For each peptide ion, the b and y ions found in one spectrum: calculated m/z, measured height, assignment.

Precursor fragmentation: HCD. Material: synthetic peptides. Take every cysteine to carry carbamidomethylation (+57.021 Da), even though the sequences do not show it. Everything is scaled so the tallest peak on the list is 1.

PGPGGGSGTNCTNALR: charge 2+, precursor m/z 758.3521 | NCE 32
155.081=0.21 "b2"
175.119=0.15 "y1"
288.203=0.05 "y2"
309.156=0.08 "b4"
359.240=0.05 "y3"
366.177=0.05 "b5"
423.199=0.05 "b6"
473.283=0.05 "y4"
510.231=0.03 "b7"
574.331=0.05 "y5"
681.315=1.00 "y14++"
709.826=0.44 "y15++"
734.361=0.10 "y6"
848.404=0.13 "y7"
949.452=0.10 "y8"
1006.473=0.21 "y9"
1093.505=0.18 "y10"
1150.527=0.18 "y11"
1207.548=0.18 "y12"
1264.570=0.26 "y13"
1361.623=0.05 "y14"
1418.644=0.08 "y15"

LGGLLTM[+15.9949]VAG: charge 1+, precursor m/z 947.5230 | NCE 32
171.113=0.06 "b2"
228.134=0.62 "b3"
246.145=0.07 "y3"
341.218=1.00 "b4"
393.180=0.22 "y4"
454.302=0.24 "b5"
494.228=0.33 "y5"
607.312=0.09 "y6"
702.385=0.57 "b7"
801.454=0.37 "b8"
872.491=0.17 "b9"

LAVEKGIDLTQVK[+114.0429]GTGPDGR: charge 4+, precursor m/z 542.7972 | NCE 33
175.119=0.04 "y1"
185.128=0.41 "b2"
222.614=0.06 "y4++"
232.140=0.38 "y2"
251.124=0.03 "y5++"
284.197=0.02 "b3"
301.648=0.02 "y6++"
347.167=0.05 "y3"
413.239=0.03 "b4"
413.737=0.02 "b8++"
444.220=0.18 "y4"
451.228=0.17 "y8++"
470.279=0.04 "b9++"
500.762=0.12 "y9++"
501.242=0.39 "y5"
520.803=0.02 "b10++"
564.791=0.03 "y10++"
585.983=0.02 "y16+++"
598.356=0.05 "b6"
602.289=0.20 "y6"
615.315=0.07 "y11++"
659.311=1.00 "y7"
662.020=0.05 "y18+++"
685.699=0.05 "y19+++"
729.371=0.03 "y13++"
755.435=0.05 "b13++"
785.913=0.02 "y14++"
814.424=0.03 "y15++"
826.467=0.19 "b8"
878.471=0.06 "y16++"
901.449=0.31 "y8"
939.551=0.06 "b9"
942.992=0.01 "y17++"
1000.517=0.14 "y9"
1040.599=0.02 "b10"
1128.576=0.03 "y10"
1168.657=0.02 "b11"
1229.623=0.02 "y11"

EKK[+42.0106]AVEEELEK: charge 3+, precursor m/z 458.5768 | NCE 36
147.113=0.64 "y1"
258.145=1.00 "b2"
276.155=0.68 "y2"
389.239=0.60 "y3"
428.250=0.18 "b3"
499.287=0.27 "b4"
518.282=0.44 "y4"
598.356=0.07 "b5"
647.325=0.51 "y5"
727.398=0.01 "b6"
776.367=0.42 "y6"
856.441=0.01 "b7"
875.436=0.03 "y7"

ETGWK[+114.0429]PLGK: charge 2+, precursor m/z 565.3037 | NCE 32
147.113=0.08 "y1"
204.134=0.31 "y2"
231.098=0.05 "b2"
288.119=0.02 "b3"
317.218=0.08 "y3"
414.271=1.00 "y4"
421.748=0.10 "y6++"
450.259=0.07 "y7++"
474.198=0.01 "b4"
500.782=0.06 "y8++"
656.409=0.43 "y5"
716.336=0.03 "b5"
842.488=0.05 "y6"
899.510=0.23 "y7"
926.473=0.01 "b7"
1000.557=0.02 "y8"

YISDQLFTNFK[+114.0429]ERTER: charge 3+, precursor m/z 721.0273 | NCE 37
175.119=0.28 "y1"
277.155=0.14 "b2"
304.162=0.03 "y2"
405.209=0.09 "y3"
466.749=0.02 "y6++"
540.283=0.05 "y7++"
561.310=0.09 "y4"
597.305=0.08 "y8++"
647.829=0.17 "y9++"
690.353=0.03 "y5"
721.363=0.52 "y10++"
777.905=0.28 "y11++"
841.934=0.46 "y12++"
899.448=0.13 "y13++"
942.964=1.00 "y14++"
999.506=0.09 "y15++"
1193.602=0.02 "y8"
1294.650=0.03 "y9"

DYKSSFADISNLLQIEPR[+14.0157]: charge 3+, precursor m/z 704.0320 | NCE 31
189.135=0.11 "y1"
279.098=0.02 "b2"
286.187=0.48 "y2"
328.690=0.03 "y5++"
415.230=0.31 "y3"
457.698=0.04 "b8++"
494.225=0.03 "b4"
514.240=0.04 "b9++"
528.314=0.63 "y4"
557.756=0.08 "b10++"
614.778=0.04 "b11++"
656.373=1.00 "y5"
671.320=0.24 "b12++"
769.457=0.75 "y6"
799.362=0.12 "b7"
882.541=0.12 "y7"
914.389=0.46 "b8"
996.584=0.11 "y8"
1027.473=0.09 "b9"
1083.616=0.13 "y9"
1114.505=0.04 "b10"
1228.548=0.26 "b11"
1341.632=0.11 "b12"

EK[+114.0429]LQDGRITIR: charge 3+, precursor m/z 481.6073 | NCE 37
175.119=0.20 "y1"
288.203=0.03 "y2"
329.722=0.01 "y5++"
358.232=0.84 "y6++"
372.188=0.02 "b2"
389.251=0.09 "y3"
415.746=0.23 "y7++"
479.775=0.52 "y8++"
485.272=0.03 "b3"
502.335=0.09 "y4"
536.317=1.00 "y9++"
657.386=0.03 "y10++"
715.457=0.02 "y6"
728.357=0.02 "b5"

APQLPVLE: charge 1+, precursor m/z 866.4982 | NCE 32
148.060=0.02 "y1"
169.097=0.06 "b2"
261.145=0.39 "y2"
297.156=0.66 "b3"
360.213=0.03 "y3"
410.240=0.73 "b4"
457.266=1.00 "y4"
507.293=0.09 "b5"
570.350=0.18 "y5"
606.361=0.23 "b6"
719.445=0.12 "b7"
795.461=0.05 "y7"

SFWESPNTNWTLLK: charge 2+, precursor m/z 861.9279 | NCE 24
147.113=0.09 "y1"
235.108=0.09 "b2"
260.197=0.10 "y2"
373.281=0.06 "y3"
421.187=0.22 "b3"
474.329=0.07 "y4"
543.801=0.04 "y9++"
550.230=0.20 "b4"
587.317=0.08 "y10++"
637.262=0.14 "b5"
660.408=0.05 "y5"
744.878=0.31 "y12++"
774.451=0.04 "y6"
818.412=0.02 "y13++"
875.499=0.03 "y7"
989.541=0.06 "y8"
1086.594=1.00 "y9"
1173.626=0.84 "y10"
1302.669=0.36 "y11"
1488.748=0.10 "y12"

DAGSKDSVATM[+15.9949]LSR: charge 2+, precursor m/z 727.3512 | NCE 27
175.119=0.09 "y1"
187.071=0.09 "b2"
244.093=0.09 "b3"
262.151=0.09 "y2"
331.125=0.17 "b4"
375.235=0.04 "y3"
459.220=0.13 "b5"
522.270=0.04 "y4"
562.292=0.22 "y10++"
574.247=0.26 "b6"
605.808=0.17 "y11++"
623.318=0.17 "y5"
634.319=0.39 "y12++"
661.279=0.09 "b7"
669.838=1.00 "y13++"
694.355=0.48 "y6"
760.347=0.17 "b8"
793.424=0.17 "y7"
831.384=0.09 "b9"
880.456=0.39 "y8"
995.483=0.70 "y9"
1123.578=0.09 "y10"

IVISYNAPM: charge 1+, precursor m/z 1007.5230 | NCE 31
213.160=0.58 "b2"
247.111=1.00 "y2"
318.148=0.12 "y3"
326.244=0.19 "b3"
413.276=0.21 "b4"
690.382=0.10 "b6"
761.419=0.53 "b7"